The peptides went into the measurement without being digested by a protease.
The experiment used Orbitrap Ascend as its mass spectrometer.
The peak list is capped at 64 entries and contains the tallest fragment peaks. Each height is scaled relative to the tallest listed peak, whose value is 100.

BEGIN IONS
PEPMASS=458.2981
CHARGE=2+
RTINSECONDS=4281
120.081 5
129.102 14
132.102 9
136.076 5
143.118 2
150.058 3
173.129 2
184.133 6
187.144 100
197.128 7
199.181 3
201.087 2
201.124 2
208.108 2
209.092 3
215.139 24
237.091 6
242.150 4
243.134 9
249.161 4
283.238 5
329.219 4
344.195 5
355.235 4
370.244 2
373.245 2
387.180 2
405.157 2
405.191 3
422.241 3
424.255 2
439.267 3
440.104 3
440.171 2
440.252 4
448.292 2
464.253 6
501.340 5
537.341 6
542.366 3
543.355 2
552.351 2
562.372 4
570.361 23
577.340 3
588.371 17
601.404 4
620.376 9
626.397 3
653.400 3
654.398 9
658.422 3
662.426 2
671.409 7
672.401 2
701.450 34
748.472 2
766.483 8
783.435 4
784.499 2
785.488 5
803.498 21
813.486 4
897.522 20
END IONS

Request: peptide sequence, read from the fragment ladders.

At charge 2+, a precursor m/z of 458.2981 gives a neutral mass of 914.582 Da.

Beginning at water plus a proton (19.018), read the y ions from the C-terminus:
y1 132.102: +113.084 = L/I
y3 373.245: +241.143 = a gap consistent with L/I + Q
y4 501.340: +128.095 = K
y5 588.371: +87.031 = S
y6 701.450: +113.079 = L/I
Interval from the last y ion to the full peptide (MH+): 214.14 = a gap consistent with L/I + T

We read the b series from the N-terminus, starting from a proton (1.007):
b2 215.139: +214.132 = a gap consistent with L/I + T
b(n) 543.355: +328.216 = an open gap
b(n) 671.409: +128.054 = Q
b(n) 784.499: +113.090 = L/I
End of the b ladder to MH+ - H2O: 113.08 = L/I

Sequence with mass gaps: [214.132]LSKQLL. Any L could be I.

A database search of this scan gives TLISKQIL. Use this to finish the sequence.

- TL: calculated 214.132, observed 214.132
The whole peptide comes to 914.580 Da, against 914.582 measured.

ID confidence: high, 99%
Labelled peaks: 132.102 y1, 173.129 int IS-CO, 187.144 a2, 197.128 b2-H2O, 201.124 int IS, 215.139 b2, 242.150 int QI, 329.219 int ISK, 344.195 int SKQ, 355.235 y3-H2O, 370.244 int KQI, 373.245 y3, 501.340 y4, 543.355 b5, 570.361 y5-H2O, 588.371 y5, 653.400 b6-H2O, 671.409 b6, 701.450 y6, 766.483 b7-H2O, 784.499 b7